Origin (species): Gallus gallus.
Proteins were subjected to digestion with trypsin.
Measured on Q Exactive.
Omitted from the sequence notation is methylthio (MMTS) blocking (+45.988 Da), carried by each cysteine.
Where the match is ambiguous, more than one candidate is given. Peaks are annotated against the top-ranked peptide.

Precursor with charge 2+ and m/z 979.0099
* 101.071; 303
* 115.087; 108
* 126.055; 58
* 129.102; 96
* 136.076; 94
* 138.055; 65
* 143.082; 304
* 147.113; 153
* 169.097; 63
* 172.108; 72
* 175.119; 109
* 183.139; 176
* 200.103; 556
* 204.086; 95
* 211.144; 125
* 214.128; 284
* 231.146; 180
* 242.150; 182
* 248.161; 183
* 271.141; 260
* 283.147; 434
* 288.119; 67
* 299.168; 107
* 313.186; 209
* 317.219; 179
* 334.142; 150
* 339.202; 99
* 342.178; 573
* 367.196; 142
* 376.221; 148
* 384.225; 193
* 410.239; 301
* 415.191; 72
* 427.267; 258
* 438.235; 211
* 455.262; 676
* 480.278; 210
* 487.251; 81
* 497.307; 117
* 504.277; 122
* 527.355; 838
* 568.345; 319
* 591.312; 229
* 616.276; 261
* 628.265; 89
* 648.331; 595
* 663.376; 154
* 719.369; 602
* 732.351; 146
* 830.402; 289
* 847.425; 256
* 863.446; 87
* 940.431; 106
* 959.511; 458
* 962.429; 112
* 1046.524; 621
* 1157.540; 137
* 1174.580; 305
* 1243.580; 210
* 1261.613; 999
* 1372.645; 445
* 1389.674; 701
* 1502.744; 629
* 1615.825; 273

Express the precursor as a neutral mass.
Evaluating 2 × (m/z − 1.00728) gives 1956.005 Da.

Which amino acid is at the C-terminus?
Lysine (K).

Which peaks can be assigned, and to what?
147.113 y1 +K, 248.161 y2 +T, 376.221 y3 +Q, 504.277 y4 +Q, 591.312 y5 +S, 648.331 y6 +G, 719.369 y7 +A, 847.425 y8 +Q, 1046.524 y10 +AQ, 1174.580 y11 +Q, 1261.613 y12 +S, 1389.674 y13 +Q, 1502.744 y14 +L, 143.082 b2 +AA, 342.178 b4 +AQ, 455.262 b5 +L, 568.345 b6 +L, 129.102 y1-H2O, 487.251 y4-NH3, 830.402 y8-NH3, 1372.645 y13-NH3, 863.446 y16-H2O++, 438.235 b5-NH3, 115.087 a2, 427.267 a5, 172.108 AQ-CO internal, 200.103 AQ internal, 242.150 QL internal, 271.141 AAQ internal, 313.186 AQL internal, 384.225 AAQL internal, 415.191 QSQA internal, 101.071 imm(Q)

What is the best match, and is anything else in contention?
{"AAAQLLQSQAQQAGSQQTK": 0.99}

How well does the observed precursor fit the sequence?
Calculated m/z 979.0085 implies an error of +1.4 ppm.

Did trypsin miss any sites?
Zero missed sites.

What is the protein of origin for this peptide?
Septin 11 (SEPTIN11, A0A8V0XBE4), residues 400 to 418.